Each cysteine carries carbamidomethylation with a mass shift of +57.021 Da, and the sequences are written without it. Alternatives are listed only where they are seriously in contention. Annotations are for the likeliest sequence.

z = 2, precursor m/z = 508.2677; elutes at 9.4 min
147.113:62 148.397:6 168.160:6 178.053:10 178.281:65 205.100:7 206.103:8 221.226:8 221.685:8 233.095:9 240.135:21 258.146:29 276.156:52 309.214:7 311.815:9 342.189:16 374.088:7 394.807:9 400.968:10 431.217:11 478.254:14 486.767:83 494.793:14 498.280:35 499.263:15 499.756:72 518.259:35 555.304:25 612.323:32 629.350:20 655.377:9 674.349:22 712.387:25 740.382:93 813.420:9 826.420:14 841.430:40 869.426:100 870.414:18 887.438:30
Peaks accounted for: 147.113 y1+, 276.156 y2+, 518.259 y5+, 674.349 y7+, 342.189 b3+, 498.280 b5+, 555.304 b6+, 612.323 b7+, 740.382 b8+, 869.426 b9+, 258.146 y2-H2O+, 813.420 y8-NH3+, 712.387 a8+, 841.430 a9+, 499.263 p-H2O++, 499.756 p-NH3++
Hits:
#1 [+43.0058]-AARGVGGQEK: 0.85
Elemental formula: C40H70N16O15; Monoisotopic mass: 1014.5207 Da; Mass error: +0.2 ppm; Bonds covered: 6 of 9

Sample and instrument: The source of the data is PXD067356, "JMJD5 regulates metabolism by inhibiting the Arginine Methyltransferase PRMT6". Organisms in this study: Homo sapiens and Mus musculus. The digesting enzyme was trypsin. Instrument: Orbitrap Fusion Lumos (fragmentation by HCD).